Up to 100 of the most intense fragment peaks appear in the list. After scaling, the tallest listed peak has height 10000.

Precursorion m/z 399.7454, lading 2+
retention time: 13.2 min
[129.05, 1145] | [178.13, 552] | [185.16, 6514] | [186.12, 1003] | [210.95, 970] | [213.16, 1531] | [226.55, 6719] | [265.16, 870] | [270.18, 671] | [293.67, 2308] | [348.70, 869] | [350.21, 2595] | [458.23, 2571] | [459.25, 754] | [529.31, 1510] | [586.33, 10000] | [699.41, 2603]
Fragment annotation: 185.16 -> a2; 213.16 -> b2; 265.16 -> y4++; 270.18 -> b3; 293.67 -> y5++; 350.21 -> y6++; 529.31 -> y4; 586.33 -> y5; 699.41 -> y6
First choice: VLGPERK (90%)
Mods: none
Formula: C35H63N11O10
Mass error: +0.4 ppm
Backbone bonds with an ion: 3 of 6
Protein match: Phosphate propanoyltransferase (Ferpe_1605, H9UDS1)
Residues the ladder does not order: P4-K7

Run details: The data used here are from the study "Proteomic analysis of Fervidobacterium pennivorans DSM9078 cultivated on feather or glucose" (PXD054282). The sample comes from Fervidobacterium pennivorans DSM 9078. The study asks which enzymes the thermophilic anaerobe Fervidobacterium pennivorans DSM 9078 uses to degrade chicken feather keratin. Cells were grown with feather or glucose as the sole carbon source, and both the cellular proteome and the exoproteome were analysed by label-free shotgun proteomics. Protein digestion was performed with trypsin. MS used: Orbitrap Exploris 480.